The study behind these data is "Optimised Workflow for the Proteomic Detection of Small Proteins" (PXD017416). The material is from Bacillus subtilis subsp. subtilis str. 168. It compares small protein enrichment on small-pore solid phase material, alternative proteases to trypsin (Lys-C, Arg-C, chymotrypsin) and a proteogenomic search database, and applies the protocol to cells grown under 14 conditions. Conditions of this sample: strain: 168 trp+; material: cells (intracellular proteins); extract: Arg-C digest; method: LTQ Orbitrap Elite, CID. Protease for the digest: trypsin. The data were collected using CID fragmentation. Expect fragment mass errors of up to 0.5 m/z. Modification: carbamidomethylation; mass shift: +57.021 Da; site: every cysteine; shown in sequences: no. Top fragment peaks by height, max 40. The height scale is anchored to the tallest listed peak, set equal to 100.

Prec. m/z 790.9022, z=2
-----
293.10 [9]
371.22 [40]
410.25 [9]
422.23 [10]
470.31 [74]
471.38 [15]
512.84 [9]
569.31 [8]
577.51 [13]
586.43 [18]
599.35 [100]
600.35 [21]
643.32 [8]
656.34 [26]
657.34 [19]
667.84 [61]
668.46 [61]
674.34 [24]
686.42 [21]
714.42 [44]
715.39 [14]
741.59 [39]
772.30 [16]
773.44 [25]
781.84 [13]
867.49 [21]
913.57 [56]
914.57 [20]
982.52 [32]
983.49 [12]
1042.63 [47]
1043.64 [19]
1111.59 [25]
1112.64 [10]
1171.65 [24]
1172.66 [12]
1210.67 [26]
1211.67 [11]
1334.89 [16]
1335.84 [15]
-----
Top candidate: VFYQ[+0.9840]EKADEVPVR [firm]
Chemical formula: C72H109N17O23; Error: +1.0 ppm; Explained intensity: 75%; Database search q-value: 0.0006; Protein: DNA-directed RNA polymerase subunit epsilon (rpoY, O31718); Species: Bacillus subtilis
Identified fragments: 371.22 y(3) | 410.25 b(3) | 470.31 y(4) | 471.38 y(4) isotope | 512.84 y(9)-18^2+ | 577.51 y(10)-18^2+ | 586.43 y(10)^2+ | 599.35 y(5) | 600.35 y(5) isotope | 667.84 y(11)^2+ | 714.42 y(6) | 715.39 y(6) isotope | 741.59 y(12)^2+ | 781.84 prec-18^2+ | 867.49 b(7) | 913.57 y(8) | 914.57 y(8) isotope | 982.52 b(8) | 983.49 b(8) isotope | 1042.63 y(9) | 1043.64 y(9) isotope | 1111.59 b(9) | 1112.64 b(9) isotope | 1171.65 y(10) | 1172.66 y(10) isotope | 1210.67 b(10) | 1211.67 b(10) isotope